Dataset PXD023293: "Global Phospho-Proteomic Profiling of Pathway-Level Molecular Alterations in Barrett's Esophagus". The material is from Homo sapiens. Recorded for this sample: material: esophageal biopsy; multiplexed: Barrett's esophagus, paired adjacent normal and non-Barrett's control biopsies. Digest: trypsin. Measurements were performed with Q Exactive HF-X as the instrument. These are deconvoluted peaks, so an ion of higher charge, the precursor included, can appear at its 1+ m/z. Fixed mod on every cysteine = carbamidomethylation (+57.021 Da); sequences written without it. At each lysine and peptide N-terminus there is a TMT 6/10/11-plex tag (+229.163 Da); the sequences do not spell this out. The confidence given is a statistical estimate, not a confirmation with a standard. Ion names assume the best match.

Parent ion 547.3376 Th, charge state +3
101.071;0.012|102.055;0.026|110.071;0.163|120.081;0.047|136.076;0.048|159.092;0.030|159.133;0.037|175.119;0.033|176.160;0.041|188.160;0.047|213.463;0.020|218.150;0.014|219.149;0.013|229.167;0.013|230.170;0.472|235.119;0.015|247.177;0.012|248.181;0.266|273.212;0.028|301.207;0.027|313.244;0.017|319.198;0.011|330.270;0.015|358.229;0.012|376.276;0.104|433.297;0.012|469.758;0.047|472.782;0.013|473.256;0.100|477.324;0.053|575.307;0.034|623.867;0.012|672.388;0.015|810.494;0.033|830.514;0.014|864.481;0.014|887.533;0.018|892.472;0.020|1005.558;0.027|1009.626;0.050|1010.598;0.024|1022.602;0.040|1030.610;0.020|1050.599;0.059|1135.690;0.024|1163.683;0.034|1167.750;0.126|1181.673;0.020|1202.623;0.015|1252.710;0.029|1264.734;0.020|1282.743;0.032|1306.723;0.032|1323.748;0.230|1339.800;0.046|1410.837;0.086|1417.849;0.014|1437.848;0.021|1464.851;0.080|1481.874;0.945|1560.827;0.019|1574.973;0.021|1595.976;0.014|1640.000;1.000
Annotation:
- y1, 376.276
- y2, 477.324
- y5, 810.494
- y6, 1167.750
- y8, 1339.800
- b1, 301.207
- b2, 358.229
- b3, 473.256
- b4, 830.514
- b5, 887.533
- b6, 1050.599
- b7, 1163.683
- b8, 1264.734
- b8-H2O^2+, 623.867
- a1, 273.212
- a6, 1022.602
- a7, 1135.690
- prec, 1640.000
- imm(Y), 136.076
- cleaved tag, 230.170
Call: AGDKGYLTK, 90%
PTMs: only the fixed ones
Chemical formula: C66[13C]12H129N14[15N]3O20
Theoretical neutral mass: 1638.9913 Da
Bonds covered: 8 of 8
Neutral mass: 1638.991 Da
Peptide ends: one end was not made by the enzyme